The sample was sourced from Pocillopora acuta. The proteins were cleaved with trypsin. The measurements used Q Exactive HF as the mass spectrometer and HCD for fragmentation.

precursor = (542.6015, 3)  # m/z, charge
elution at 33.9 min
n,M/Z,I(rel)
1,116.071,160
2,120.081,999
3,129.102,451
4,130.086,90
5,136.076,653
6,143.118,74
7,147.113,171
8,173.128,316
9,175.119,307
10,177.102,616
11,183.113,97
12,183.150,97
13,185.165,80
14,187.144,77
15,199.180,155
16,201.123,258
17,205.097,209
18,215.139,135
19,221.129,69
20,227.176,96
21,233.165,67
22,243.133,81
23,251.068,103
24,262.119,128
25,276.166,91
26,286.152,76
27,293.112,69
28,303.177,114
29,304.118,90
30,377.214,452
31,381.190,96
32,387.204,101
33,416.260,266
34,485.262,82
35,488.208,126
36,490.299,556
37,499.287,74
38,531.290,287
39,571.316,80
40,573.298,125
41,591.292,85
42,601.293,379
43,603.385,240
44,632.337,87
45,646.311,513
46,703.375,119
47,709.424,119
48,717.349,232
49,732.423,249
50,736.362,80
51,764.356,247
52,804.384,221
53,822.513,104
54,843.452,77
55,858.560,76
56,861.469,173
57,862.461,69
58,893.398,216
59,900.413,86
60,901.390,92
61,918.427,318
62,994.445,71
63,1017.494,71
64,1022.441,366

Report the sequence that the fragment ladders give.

Since the precursor at m/z 542.6015 has charge 3+, its neutral mass is 1624.783 Da.

y ladder (C-terminus first), start = water + proton (19.018):
y1 175.119: +156.101 = R
y2 303.177: +128.058 = Q
y3 416.260: +113.083 = L/I
y4 531.290: +115.030 = D
y5 646.311: +115.021 = D
y6 717.349: +71.038 = A
y7 804.384: +87.035 = S
y8 918.427: +114.043 = N
y9 1017.494: +99.067 = V
MH+ exceeds the last y ion by 608.30, corresponding to a gap, not read here

b ladder from the N-terminus, baseline proton = 1.007:
b2 205.097: +204.090 = a gap consistent with F + G
b3 262.119: +57.022 = G

Between the cleavages of b 262.119 and y 1017.494, by the precursor mass: 347.18 = a gap, not read here

These steps get as far as <204.090>G<347.18>VNSADDLQR, leaving the gaps open. Any L could be I.

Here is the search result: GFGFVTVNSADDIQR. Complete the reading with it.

GF accounts for the 204.090 gap (calc. 204.090).
FVT accounts for the 347.18 gap (calc. 347.185).
Calculated mass 1624.785 Da; observed 1624.783 Da.

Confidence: 99%
Annotated peaks: 120.081 (immonium F), 175.119 (y1), 177.102 (a2), 205.097 (b2), 262.119 (b3), 286.152 (y2-NH3), 303.177 (y2), 416.260 (y3), 531.290 (y4), 591.292 (b6-H2O), 646.311 (y5), 717.349 (y6), 804.384 (y7), 900.413 (y8-H2O), 918.427 (y8), 1017.494 (y9)
Further peaks fit a co-eluting peptide: ERDSIYEELLTTR, charge 3, m/z 542.28; its peaks: 276.166 (y2), 377.214 (y3), 488.208 (b4), 490.299 (y4), 601.293 (b5), 603.385 (y5), 732.423 (y6), 764.356 (b6), 861.469 (y7), 893.398 (b7), 1022.441 (b8)